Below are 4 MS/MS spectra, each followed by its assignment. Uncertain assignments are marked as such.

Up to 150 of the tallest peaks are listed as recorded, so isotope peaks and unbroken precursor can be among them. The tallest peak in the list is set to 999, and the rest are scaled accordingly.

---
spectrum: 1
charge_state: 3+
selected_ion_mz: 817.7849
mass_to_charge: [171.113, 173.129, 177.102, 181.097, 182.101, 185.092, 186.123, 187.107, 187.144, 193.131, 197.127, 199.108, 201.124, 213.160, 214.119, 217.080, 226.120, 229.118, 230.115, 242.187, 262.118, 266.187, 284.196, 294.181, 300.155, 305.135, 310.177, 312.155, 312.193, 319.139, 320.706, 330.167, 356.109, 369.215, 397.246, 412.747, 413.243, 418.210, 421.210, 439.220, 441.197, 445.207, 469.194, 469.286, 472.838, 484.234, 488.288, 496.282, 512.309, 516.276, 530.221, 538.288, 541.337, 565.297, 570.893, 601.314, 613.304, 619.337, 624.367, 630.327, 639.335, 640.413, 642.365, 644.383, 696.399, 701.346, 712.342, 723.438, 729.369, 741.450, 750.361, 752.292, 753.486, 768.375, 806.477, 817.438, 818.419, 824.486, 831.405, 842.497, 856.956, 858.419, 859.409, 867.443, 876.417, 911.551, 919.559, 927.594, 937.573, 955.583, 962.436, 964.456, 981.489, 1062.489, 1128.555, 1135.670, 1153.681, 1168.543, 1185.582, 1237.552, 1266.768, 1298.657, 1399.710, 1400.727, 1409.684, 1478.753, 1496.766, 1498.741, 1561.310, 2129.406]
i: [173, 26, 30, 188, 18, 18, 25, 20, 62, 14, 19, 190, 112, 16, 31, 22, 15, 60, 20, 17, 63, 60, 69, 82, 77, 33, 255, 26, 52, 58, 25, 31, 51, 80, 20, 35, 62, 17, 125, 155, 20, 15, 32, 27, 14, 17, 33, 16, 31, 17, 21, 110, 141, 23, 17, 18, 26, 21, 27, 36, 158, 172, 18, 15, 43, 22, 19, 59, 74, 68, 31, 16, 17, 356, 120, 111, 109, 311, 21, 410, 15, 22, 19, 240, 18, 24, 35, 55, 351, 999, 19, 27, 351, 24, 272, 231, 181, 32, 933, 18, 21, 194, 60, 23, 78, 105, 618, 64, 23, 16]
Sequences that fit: {"KLGEIVTTIPTIGFNVETVEYK": "99%"}
Marked peaks:
171.113 → internal-LG
173.129 → internal-VT-CO
181.097 → internal-PT-H2O
182.101 → internal-PT-H2O 13C
186.123 → internal-NV-CO
199.108 → internal-PT
201.124 → internal-VT
213.160 → internal-IV
214.119 → internal-NV
229.118 → internal-VE
242.187 → b2
262.118 → internal-FN
300.155 → internal-LGE
310.177 → y2
312.155 → internal-VET-H2O
312.193 → b6-NH3++
319.139 → internal-GFN
320.706 → b6++
330.167 → internal-VET
369.215 → internal-PTIG
412.747 → b8-H2O++
413.243 → b8-NH3++
418.210 → internal-GFNV
421.210 → y3-H2O
439.220 → y3
469.286 → b9-H2O++
538.288 → y4
541.337 → b5
630.327 → internal-PTIGFN
639.335 → y5
723.438 → b7-H2O
741.450 → b7
750.361 → y6-H2O
768.375 → y6
824.486 → b8-H2O
842.497 → b8
867.443 → y7
927.594 → a9
937.573 → b9-H2O
955.583 → b9
964.456 → y8-NH3
981.489 → y8
1128.555 → y9
1135.670 → b11-H2O
1153.681 → b11
1168.543 → y10-NH3
1185.582 → y10
1266.768 → b12
1298.657 → y11
1399.710 → y12
1478.753 → y13-H2O
1496.766 → y13

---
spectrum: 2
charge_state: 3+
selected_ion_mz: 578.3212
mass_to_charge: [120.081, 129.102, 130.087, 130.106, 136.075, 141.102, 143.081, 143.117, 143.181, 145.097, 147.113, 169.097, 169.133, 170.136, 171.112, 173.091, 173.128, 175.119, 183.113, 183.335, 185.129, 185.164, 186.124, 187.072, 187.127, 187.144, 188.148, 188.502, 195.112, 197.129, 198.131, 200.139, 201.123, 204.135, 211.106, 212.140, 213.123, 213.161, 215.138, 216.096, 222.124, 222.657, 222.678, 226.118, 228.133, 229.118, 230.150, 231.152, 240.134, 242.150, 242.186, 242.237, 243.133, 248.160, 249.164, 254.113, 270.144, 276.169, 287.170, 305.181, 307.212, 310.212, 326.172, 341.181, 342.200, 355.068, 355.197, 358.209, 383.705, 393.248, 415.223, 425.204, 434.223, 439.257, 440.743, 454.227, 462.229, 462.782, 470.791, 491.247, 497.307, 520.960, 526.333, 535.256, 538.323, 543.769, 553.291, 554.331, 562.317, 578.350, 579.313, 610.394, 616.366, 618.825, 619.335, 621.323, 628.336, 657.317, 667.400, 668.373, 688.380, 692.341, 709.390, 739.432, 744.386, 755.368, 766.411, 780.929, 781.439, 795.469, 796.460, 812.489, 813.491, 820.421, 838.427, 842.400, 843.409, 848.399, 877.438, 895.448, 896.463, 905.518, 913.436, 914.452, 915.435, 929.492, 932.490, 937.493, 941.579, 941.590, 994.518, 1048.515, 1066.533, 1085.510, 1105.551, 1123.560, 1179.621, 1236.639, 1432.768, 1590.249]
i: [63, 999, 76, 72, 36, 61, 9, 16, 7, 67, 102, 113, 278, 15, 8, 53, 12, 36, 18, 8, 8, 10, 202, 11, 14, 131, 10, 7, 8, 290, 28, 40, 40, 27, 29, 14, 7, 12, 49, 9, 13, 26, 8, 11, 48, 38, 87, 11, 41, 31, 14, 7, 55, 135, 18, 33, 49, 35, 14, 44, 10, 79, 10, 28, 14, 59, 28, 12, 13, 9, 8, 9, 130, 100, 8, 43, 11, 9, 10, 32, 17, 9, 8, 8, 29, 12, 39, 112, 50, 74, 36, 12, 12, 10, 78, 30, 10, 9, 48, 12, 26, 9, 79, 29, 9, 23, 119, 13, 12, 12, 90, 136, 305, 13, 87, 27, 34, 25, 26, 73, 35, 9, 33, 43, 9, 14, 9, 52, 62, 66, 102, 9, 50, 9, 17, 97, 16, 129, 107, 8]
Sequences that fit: {"ATKPVIEVE(+57.02)FKGETK": "30%", "ATKPVIEVEFK(+57.02)GETK": "15%", "ATKPVIE(+57.02)VEFKGETK": "15%", "ATK(+57.02)PVIEVEFKGETK": "5%"}
The fragments leave the site open.
Marked peaks (first sequence):
120.081 → Imm-F
129.102 → y1-H2O
130.087 → y1-NH3
130.106 → y1-H2O 13C
145.097 → a2
147.113 → y1
173.091 → b2
230.150 → y2-H2O
231.152 → y2-H2O 13C
248.160 → y2
249.164 → y2 13C
310.212 → internal-PVI
342.200 → internal-VIE
355.197 → y6++
434.223 → y4
439.257 → internal-PVIE
497.307 → b5
520.960 → y13+++
538.323 → internal-PVIEV
562.317 → y5
610.394 → b6
618.825 → y10++
709.390 → y6
739.432 → b7
780.929 → y13++
877.438 → y7-H2O
895.448 → y7
994.518 → y8
1105.551 → y9-H2O
1123.560 → y9
1236.639 → y10
1432.768 → y12

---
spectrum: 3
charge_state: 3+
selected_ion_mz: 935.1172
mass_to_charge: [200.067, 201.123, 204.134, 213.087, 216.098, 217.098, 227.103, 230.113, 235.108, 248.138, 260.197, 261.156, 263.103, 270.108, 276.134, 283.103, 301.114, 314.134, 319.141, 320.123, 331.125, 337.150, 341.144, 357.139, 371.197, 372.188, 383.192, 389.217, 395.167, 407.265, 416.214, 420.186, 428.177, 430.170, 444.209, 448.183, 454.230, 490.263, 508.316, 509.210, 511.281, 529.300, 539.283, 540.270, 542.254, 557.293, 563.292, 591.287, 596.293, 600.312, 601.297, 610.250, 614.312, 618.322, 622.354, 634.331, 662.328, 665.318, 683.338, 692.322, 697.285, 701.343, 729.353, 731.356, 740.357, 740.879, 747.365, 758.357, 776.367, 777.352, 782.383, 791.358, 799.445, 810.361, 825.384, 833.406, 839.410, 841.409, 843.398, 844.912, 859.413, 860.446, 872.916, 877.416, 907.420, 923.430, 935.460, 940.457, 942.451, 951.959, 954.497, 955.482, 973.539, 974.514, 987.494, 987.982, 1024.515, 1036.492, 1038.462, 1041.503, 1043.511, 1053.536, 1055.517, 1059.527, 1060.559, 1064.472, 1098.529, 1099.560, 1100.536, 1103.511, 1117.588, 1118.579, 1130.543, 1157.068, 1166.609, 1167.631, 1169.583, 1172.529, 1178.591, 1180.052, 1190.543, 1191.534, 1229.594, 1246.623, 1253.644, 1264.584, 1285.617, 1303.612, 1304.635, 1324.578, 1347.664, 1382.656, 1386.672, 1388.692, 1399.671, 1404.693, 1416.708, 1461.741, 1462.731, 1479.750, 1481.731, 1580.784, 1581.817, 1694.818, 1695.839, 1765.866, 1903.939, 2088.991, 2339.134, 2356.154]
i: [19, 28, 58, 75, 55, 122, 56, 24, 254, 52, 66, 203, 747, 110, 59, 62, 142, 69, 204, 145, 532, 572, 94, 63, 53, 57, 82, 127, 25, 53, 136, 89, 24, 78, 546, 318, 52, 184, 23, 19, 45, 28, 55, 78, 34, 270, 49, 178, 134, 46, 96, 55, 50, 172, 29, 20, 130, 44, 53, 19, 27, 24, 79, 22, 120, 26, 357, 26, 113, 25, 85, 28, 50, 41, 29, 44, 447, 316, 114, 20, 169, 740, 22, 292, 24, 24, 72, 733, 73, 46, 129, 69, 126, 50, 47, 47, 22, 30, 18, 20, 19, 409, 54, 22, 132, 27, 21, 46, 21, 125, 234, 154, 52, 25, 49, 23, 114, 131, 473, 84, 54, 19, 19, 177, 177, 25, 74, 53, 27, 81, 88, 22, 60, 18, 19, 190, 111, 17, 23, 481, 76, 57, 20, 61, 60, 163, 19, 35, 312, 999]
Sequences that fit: {"FDGQPGIDAHANTPESLLTGC(+57.02)NTFLK": "99%"}
Marked peaks:
201.123 → internal-SL
204.134 → y3++
216.098 → internal-NT
227.103 → internal-PE
235.108 → a2
260.197 → y2
263.103 → b2
301.114 → internal-DGQ
314.134 → internal-PES
320.123 → b3
383.192 → internal-PGID
395.167 → internal-DAHA
407.265 → y3
420.186 → a4
430.170 → b4-H2O
448.183 → b4
454.230 → internal-PGIDA
508.316 → y4
591.287 → internal-PGIDAH
618.322 → y11-H2O++
622.354 → y5
683.338 → y12-NH3++
782.383 → y6
810.361 → b16-H2O++
839.410 → y7
923.430 → y8-NH3
940.457 → y8
951.959 → y17++
987.494 → y18++
1036.492 → y9-NH3
1038.462 → b10
1053.536 → y9
1166.609 → y10
1169.583 → y22-H2O++
1178.591 → y22++
1190.543 → b23-NH3++
1253.644 → y11
1324.578 → b13
1461.741 → y13-H2O
1462.731 → y13-NH3
1479.750 → y13
1580.784 → y14
1694.818 → y15
1765.866 → y16
2088.991 → y19
2339.134 → y22-NH3
2356.154 → y22

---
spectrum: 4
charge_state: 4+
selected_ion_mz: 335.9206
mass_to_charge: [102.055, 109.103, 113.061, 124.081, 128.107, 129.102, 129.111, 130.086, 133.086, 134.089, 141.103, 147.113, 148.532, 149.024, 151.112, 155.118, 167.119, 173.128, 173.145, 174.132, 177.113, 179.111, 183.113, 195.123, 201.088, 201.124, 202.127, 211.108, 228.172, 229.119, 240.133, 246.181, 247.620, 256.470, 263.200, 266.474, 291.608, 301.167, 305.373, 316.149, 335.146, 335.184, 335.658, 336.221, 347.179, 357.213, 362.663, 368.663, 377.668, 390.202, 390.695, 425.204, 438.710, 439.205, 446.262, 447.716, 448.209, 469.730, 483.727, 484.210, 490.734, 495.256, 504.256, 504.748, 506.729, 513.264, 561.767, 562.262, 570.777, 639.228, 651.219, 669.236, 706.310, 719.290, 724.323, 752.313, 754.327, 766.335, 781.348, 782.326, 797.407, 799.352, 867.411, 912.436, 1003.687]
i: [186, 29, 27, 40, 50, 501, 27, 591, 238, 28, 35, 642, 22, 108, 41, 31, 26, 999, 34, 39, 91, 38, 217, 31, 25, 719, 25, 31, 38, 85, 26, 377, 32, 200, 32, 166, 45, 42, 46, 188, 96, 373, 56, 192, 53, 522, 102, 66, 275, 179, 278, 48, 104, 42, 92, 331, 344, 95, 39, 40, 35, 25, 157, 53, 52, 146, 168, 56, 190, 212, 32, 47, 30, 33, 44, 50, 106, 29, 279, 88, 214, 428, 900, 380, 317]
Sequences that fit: {"SLDLDSIIAEVK + a calcium ion in place of two protons (+37.947 Da) (site open)": "90%"}
Marked peaks:
102.055 → Imm-E
129.102 → y1-H2O
130.086 → y1-NH3
147.113 → y1
173.128 → a2
174.132 → a2 13C
179.111 → y3-H2O++
183.113 → b2-H2O
201.088 → internal-AE
201.124 → b2
202.127 → b2 13C
228.172 → y2-H2O
229.119 → internal-LD
246.181 → y2
316.149 → b3
357.213 → y3-H2O
446.262 → y4
447.716 → y8-H2O++
448.209 → y8-NH3++
504.256 → y9-H2O++
504.748 → y9-NH3++
513.264 → y9++
561.767 → y10-H2O++
570.777 → y10++
669.236 → b6
754.327 → a7
782.326 → b7
912.436 → y8

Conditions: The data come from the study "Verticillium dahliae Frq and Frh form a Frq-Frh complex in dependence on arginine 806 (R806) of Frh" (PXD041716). Organism(s): Verticillium dahliae JR2. Enzyme: trypsin. Source instrument: Q Exactive HF. Peaks come from MaxQuant's processed lists, in which most multiply charged fragments are given as 1+.